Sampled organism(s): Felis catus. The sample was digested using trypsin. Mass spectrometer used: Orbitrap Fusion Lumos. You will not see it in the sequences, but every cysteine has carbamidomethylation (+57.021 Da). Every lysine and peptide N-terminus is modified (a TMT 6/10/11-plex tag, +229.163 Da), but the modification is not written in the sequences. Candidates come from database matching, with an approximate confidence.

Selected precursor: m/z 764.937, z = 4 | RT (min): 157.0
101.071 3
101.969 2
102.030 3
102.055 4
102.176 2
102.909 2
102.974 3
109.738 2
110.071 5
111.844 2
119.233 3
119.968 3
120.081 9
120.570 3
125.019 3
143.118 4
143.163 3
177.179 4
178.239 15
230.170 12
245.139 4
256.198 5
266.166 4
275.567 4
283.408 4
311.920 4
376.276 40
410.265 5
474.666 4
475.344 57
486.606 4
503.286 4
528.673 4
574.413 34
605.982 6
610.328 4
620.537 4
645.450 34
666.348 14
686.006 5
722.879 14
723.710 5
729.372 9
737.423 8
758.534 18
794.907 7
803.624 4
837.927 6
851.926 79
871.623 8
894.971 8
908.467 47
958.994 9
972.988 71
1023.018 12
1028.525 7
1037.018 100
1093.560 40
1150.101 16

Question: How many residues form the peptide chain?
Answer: Length: 23 residues.

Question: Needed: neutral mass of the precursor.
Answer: 3055.719 Da. Working: subtract the proton mass 1.00728 from the m/z, then multiply by 4.

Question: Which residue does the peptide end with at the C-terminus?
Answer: That is lysine (K).

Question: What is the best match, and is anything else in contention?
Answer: QIEETIDRETSGNLEQLLLAVVK (prob. 99%)

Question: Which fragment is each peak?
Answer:
- 376.28: y1
- 475.34: y2
- 574.41: y3
- 645.45: y4
- 758.53: y5
- 871.62: y6
- 722.88: b10^2
- 794.91: b12^2
- 851.93: b13^2
- 908.47: b14^2
- 972.99: b15^2
- 1037.02: b16^2
- 1093.56: b17^2
- 1150.10: b18^2
- 101.07: imm(Q)
- 102.06: imm(E)
- 230.17: whole tag

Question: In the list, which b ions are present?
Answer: b10, b12, b13, b14, b15, b16, b17 and b18.

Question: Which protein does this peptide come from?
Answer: Annexin (ANXA5, A0ABI7XV86), residues 222 to 244.